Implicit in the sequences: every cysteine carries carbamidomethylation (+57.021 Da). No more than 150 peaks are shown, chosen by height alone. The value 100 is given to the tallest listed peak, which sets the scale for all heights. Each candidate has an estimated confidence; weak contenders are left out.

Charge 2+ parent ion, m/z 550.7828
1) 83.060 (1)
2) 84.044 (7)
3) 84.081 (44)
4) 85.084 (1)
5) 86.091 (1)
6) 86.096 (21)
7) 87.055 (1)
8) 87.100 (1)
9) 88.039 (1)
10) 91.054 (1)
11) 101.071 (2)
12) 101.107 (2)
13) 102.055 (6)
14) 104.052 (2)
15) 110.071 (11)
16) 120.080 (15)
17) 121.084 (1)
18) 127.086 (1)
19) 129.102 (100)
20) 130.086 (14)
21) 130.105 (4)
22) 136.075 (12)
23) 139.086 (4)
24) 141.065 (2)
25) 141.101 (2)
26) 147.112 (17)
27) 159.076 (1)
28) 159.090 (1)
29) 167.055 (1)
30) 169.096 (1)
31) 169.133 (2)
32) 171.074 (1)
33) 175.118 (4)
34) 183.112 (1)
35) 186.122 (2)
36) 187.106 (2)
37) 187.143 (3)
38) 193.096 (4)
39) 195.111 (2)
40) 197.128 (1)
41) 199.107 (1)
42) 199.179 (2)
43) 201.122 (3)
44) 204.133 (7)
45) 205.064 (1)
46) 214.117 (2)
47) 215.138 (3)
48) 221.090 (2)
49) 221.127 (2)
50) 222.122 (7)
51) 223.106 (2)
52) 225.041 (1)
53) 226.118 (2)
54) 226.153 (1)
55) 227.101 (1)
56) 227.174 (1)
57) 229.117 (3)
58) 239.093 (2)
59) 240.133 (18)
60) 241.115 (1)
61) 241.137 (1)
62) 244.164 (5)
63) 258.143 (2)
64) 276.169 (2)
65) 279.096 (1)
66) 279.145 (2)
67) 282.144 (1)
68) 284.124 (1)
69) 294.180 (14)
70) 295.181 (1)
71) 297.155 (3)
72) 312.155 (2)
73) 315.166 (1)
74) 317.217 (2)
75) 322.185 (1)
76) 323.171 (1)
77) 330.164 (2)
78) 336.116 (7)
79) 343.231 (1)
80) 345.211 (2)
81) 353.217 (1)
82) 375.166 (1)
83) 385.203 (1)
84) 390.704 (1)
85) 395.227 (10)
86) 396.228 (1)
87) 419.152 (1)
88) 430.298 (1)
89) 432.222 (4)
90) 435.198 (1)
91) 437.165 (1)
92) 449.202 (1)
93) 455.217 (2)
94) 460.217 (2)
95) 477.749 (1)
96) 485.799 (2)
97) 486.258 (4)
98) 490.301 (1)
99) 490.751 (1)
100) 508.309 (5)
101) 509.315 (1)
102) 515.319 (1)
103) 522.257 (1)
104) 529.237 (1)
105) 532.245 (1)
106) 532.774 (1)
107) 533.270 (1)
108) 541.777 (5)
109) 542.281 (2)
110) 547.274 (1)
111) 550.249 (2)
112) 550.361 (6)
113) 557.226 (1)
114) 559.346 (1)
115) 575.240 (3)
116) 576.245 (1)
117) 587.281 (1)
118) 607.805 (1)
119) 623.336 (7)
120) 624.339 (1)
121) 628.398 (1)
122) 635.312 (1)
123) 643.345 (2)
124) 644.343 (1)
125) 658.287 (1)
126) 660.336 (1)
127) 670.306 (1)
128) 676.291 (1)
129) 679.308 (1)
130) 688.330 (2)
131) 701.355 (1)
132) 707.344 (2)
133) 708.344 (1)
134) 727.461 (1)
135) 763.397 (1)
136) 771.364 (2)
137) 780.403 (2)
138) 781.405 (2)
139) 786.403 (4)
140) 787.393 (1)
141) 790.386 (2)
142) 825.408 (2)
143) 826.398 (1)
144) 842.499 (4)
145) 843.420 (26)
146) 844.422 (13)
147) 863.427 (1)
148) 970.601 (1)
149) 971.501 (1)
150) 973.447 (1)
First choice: EKGYDLTFK (prob. 99%)
PTMs: none | Monoisotopic mass: 1099.5550 Da | Precursor error: -3.6 ppm | Share of listed intensity explained: 74% | Bonds covered: 8 of 8 | Neutral mass: 1099.551 Da
Fragment annotation:
| m/z | ion |
|---|---|
| 147.112 | y1 |
| 294.180 | y2 |
| 395.227 | y3 |
| 508.309 | y4 |
| 623.336 | y5 |
| 786.403 | y6 |
| 843.420 | y7 |
| 486.258 | y8^2+ |
| 258.143 | b2 |
| 315.166 | b3 |
| 129.102 | y1-H2O |
| 130.086 | y1-NH3 |
| 276.169 | y2-H2O |
| 490.301 | y4-H2O |
| 825.408 | y7-H2O |
| 826.398 | y7-NH3 |
| 477.749 | y8-NH3^2+ |
| 240.133 | b2-H2O |
| 241.115 | b2-NH3 |
| 297.155 | b3-H2O |
| 460.217 | b4-H2O |
| 575.240 | b5-H2O |
| 688.330 | b6-H2O |
| 102.055 | a1 |
| 541.777 | parent-H2O^2+ |
| 186.122 | internal KG |
| 187.143 | internal LT-CO |
| 193.096 | internal GY-CO |
| 197.128 | internal LT-H2O |
| 201.122 | internal DL-CO |
| 215.138 | internal LT |
| 221.090 | internal GY |
| 229.117 | internal DL |
| 279.096 | internal YD |
| 312.155 | internal DLT-H2O |
| 330.164 | internal DLT |
| 336.116 | internal GYD |
| 449.202 | internal GYDL |
| 84.044 | imm. E-H2O |
| 84.081 | imm. K-NH3 |
| 86.096 | imm. L/I |
| 88.039 | imm. D |
| 101.107 | imm. K |
| 120.080 | imm. F |
| 136.075 | imm. Y |
| 85.084 | imm. K-NH3 isotope |
| 87.100 | imm. L/I isotope |
| 121.084 | imm. F isotope |
| 130.105 | y1-H2O isotope |
| 241.137 | b2-H2O isotope |
| 295.181 | y2 isotope |
| 396.228 | y3 isotope |
| 509.315 | y4 isotope |
| 542.281 | parent-H2O^2+ isotope |
| 576.245 | b5-H2O isotope |
| 624.339 | y5 isotope |
| 844.422 | y7 isotope |
Probable co-eluting peptide: MKDVLGITPK [z=2] - y2 244.164, y3 345.211, b3 375.166, y5 515.319, y6 628.398, b6 644.343, y8 842.499

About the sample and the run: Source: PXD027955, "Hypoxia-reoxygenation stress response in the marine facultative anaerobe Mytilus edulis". Material from Mytilus edulis was analysed. Proteins were subjected to digestion with trypsin. The mass spectrometer used for acquisition was Q Exactive.